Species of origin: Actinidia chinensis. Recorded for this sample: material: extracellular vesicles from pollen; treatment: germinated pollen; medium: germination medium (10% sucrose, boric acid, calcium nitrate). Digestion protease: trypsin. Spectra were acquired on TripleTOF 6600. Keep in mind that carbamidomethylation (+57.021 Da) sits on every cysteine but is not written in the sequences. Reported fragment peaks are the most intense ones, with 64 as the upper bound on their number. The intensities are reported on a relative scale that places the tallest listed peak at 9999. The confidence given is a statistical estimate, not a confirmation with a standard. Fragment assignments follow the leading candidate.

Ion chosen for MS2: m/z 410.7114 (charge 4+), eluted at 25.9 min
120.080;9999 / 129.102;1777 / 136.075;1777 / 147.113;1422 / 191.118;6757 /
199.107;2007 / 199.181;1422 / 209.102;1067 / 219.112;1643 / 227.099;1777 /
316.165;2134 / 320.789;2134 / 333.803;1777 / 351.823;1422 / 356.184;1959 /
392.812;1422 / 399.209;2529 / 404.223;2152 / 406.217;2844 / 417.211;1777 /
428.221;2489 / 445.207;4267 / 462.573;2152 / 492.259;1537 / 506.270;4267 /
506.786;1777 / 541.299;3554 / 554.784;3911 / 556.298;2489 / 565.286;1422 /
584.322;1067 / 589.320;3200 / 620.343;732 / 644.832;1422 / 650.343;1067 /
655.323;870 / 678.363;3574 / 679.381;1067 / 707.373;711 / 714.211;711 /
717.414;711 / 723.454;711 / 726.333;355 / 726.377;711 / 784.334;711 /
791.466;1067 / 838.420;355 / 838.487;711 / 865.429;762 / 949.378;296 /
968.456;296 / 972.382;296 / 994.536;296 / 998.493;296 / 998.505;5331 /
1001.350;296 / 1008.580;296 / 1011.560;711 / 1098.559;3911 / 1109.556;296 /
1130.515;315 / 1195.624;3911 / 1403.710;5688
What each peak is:
120.080 → Imm-F
129.102 → y1-H2O
136.075 → Imm-Y
147.113 → y1
191.118 → a2
219.112 → b2
316.165 → b3
356.184 → y13^4
399.209 → y11^3
406.217 → parent-H2O^4
417.211 → a4
428.221 → y4
445.207 → b4
506.270 → y9^2
541.299 → y5
589.320 → y11-H2O^2
678.363 → y6
791.466 → y7
1098.559 → y10
1195.624 → y11
1403.710 → y13-H2O
Best hit: FAPEPSGYLHIGHSK, 0.99
Error: +0.6 ppm; Explained intensity: 59%; Backbone bonds with an ion: 10 of 14; Residues the ladder does not order: F1-A2, G7-Y8, G12-S14